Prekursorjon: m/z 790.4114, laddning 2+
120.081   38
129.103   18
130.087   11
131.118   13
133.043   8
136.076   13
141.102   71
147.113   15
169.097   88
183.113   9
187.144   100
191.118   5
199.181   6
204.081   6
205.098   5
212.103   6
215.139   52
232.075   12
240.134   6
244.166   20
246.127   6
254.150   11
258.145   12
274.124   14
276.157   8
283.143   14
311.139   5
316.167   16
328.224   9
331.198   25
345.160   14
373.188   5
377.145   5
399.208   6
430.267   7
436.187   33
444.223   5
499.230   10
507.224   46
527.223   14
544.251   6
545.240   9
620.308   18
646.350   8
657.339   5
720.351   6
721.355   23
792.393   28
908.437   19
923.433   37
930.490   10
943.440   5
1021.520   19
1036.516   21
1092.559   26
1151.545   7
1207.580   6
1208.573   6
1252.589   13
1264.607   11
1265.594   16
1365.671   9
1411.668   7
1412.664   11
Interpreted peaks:
147.113 y1 +K
244.166 y2 +P
331.198 y3 +S
430.267 y4 +V
908.437 y8
1092.559 y10 +AL
1252.589 y11 +C(cam)
1365.671 y12 +L
215.139 b2 +TI
328.224 b3 +L
129.103 y1-H2O
130.087 y1-NH3
187.144 a2
345.160 int(LC(cam)A)
120.081 imm(F)
133.043 imm(C(cam))
Likeliest peptide: TILC(cam)ALDFSEVSPK
How sure: 0.90
Elemental formula: C70H114N16O23S | Precursor error: +7.5 ppm | Explained intensity: 35% | Cleavages seen: 8 of 13 | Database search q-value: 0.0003 | Neutral mass: 1578.808 Da

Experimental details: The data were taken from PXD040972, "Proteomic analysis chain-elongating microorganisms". Experimental condition: organism: Clostridium kluyveri-dominated enrichment culture; material: cell pellet; medium: mineral medium. Digest: trypsin. Peptides were fragmented with HCD and the spectra were recorded on Q Exactive.